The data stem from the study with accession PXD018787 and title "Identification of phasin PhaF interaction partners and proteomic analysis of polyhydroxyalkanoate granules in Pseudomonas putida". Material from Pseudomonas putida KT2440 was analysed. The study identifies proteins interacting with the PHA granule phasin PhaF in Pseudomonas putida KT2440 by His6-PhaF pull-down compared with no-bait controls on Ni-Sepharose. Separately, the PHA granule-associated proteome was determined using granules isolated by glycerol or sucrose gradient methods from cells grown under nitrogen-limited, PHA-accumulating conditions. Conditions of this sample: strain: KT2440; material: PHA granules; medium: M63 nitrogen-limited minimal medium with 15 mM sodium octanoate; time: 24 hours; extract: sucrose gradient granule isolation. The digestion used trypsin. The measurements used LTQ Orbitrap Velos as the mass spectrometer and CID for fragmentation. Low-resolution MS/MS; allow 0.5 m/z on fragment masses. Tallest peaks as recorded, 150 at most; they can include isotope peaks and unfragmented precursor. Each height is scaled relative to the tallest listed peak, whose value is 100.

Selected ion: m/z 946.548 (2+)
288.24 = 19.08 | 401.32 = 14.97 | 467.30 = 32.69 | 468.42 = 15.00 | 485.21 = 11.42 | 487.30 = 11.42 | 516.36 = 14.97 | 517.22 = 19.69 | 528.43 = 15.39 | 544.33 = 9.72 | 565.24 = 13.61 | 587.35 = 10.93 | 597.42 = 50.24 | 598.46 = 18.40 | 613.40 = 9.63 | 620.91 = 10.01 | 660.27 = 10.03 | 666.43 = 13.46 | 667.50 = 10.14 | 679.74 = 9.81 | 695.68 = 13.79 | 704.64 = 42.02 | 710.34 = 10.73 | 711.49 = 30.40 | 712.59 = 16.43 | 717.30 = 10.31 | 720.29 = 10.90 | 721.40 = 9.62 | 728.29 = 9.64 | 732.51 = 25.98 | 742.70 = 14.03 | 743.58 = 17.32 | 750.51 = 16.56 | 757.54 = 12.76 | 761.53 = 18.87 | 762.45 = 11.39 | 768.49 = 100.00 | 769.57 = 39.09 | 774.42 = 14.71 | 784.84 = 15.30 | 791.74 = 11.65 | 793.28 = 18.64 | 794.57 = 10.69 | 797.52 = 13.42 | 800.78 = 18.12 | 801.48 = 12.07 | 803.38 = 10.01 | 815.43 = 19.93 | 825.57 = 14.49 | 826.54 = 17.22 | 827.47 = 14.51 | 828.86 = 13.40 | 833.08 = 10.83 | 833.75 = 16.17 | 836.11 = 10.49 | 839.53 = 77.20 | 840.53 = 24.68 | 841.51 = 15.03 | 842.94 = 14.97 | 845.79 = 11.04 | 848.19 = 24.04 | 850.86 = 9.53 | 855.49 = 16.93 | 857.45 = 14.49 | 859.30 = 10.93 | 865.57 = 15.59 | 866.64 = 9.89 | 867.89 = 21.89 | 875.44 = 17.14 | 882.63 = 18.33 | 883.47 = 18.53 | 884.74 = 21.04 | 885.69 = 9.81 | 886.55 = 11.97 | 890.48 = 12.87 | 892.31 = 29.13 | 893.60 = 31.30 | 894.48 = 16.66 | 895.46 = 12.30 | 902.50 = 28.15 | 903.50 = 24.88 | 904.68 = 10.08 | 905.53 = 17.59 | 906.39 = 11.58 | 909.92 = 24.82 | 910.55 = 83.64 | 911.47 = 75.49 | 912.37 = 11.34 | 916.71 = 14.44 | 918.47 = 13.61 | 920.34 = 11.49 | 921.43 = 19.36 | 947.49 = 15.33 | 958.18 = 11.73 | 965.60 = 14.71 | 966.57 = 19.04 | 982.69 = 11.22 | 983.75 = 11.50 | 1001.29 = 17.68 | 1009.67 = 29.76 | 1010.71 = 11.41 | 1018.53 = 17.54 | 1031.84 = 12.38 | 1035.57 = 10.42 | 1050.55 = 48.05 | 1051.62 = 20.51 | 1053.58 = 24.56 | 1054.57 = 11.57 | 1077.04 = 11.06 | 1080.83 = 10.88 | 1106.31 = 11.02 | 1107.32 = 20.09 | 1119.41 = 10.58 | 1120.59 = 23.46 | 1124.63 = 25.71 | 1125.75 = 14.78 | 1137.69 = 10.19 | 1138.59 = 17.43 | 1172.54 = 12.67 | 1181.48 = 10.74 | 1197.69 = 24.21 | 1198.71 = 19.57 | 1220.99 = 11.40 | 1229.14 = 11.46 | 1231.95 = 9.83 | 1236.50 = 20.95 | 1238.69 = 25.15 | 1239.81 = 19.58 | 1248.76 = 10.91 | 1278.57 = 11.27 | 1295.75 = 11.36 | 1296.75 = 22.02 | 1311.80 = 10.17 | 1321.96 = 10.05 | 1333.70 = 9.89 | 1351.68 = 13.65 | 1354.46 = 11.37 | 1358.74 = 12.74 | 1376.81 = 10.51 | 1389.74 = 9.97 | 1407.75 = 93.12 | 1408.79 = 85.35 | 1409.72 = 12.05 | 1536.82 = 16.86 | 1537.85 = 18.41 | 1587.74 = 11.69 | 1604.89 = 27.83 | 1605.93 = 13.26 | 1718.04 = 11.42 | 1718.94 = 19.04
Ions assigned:
* 288.24 = y2+ +LR
* 401.32 = y3+ +L
* 597.42 = y5+ +PV
* 711.49 = y6+ +N
* 768.49 = y7+ +G
* 839.53 = y8+ +A
* 910.55 = y9+ +A
* 1009.67 = y10+ +V
* 1137.69 = y11+ +Q
* 1238.69 = y12+ +T
* 883.47 = b8+
* 1053.58 = b10+ +VA
* 1124.63 = b11+ +A
* 1295.75 = b13+ +GN
* 1604.89 = b16+ +PVL
* 1718.04 = b17+ +L
* 750.51 = y7-H2O+
* 865.57 = b8-H2O+
* 1035.57 = b10-H2O+
* 855.49 = a8+
* 598.46 = y5+ 13C
* 712.59 = y6+ 13C
* 769.57 = y7+ 13C
* 840.53 = y8+ 13C
* 866.64 = b8-H2O+ 13C
* 1010.71 = y10+ 13C
* 1054.57 = b10+ 13C
* 1125.75 = b11+ 13C
* 1239.81 = y12+ 13C
* 1605.93 = b16+ 13C
Candidate peptides: {"QLDALLTQVAAGNPVLLR": "99%"}
Modified residues: none | Calculated mass: 1891.0891 Da | Share of listed intensity explained: 28% | Bonds covered: 11 of 17 | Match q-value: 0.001 | Source protein: Peptidase C39 family protein (PP_2447, Q88K45) | Position in protein: 130-147 | Neutral mass: 1891.081 Da | Stretches of unproven order: Q1-L6, P14-V15